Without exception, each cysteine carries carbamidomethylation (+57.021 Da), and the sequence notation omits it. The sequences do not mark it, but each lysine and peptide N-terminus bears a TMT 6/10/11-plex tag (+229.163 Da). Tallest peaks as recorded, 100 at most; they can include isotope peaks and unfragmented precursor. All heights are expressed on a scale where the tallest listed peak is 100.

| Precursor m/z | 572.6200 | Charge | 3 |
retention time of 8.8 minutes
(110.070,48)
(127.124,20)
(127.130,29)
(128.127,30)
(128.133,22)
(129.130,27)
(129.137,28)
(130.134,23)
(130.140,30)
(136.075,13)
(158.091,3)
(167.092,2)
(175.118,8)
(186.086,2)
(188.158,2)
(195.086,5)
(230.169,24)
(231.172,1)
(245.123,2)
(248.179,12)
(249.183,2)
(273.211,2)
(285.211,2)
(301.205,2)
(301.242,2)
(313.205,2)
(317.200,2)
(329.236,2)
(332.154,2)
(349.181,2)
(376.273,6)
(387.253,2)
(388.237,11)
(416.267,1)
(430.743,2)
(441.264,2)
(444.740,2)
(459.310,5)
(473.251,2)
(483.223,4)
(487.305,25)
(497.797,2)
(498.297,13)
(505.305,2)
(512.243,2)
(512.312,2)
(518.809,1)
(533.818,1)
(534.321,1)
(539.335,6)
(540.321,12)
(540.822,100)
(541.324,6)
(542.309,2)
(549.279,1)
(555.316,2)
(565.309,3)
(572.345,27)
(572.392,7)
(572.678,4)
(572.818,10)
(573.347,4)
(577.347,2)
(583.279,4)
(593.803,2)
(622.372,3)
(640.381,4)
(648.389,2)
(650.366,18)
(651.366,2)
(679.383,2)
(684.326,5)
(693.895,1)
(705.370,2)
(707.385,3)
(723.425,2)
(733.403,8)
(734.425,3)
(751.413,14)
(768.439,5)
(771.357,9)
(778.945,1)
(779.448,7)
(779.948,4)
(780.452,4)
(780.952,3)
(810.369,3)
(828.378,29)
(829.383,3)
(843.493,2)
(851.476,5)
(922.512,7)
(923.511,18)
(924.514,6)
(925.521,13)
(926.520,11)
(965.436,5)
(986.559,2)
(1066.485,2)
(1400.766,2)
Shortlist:
1) SAVYTHGSTAYSSR (confidence 99%)
Theoretical neutral mass: 1714.8478 Da; Error: -5.6 ppm; Intensity explained: 57%; Bonds covered: 12 of 13; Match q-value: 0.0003; Residues whose order the peaks leave open: none
Fragment assignments: [(175.118, "y1"), (349.181, "y3"), (512.243, "y4"), (583.279, "y5"), (684.326, "y6"), (771.357, "y7"), (828.378, "y8"), (965.436, "y9"), (483.223, "y9^2"), (1066.485, "y10"), (317.200, "b1"), (388.237, "b2"), (487.305, "b3"), (650.366, "b4"), (751.413, "b5"), (444.740, "b6^2"), (473.251, "b7^2"), (158.091, "y1-NH3"), (245.123, "y2-NH3"), (332.154, "y3-NH3"), (810.369, "y8-H2O"), (733.403, "b5-H2O"), (593.803, "b10-H2O^2"), (459.310, "a3"), (622.372, "a4"), (167.092, "int HG-CO"), (195.086, "int HG"), (110.070, "immonium H"), (136.075, "immonium Y"), (230.169, "cleaved tag"), (127.124, "reporter ion"), (127.130, "reporter ion"), (128.127, "reporter ion"), (128.133, "reporter ion"), (129.130, "reporter ion"), (129.137, "reporter ion"), (130.134, "reporter ion"), (130.140, "reporter ion"), (231.172, "cleaved tag+i"), (651.366, "b4+i"), (829.383, "y8+i")]

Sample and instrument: Proteins were proteolysed with trypsin. The method of fragmentation was HCD.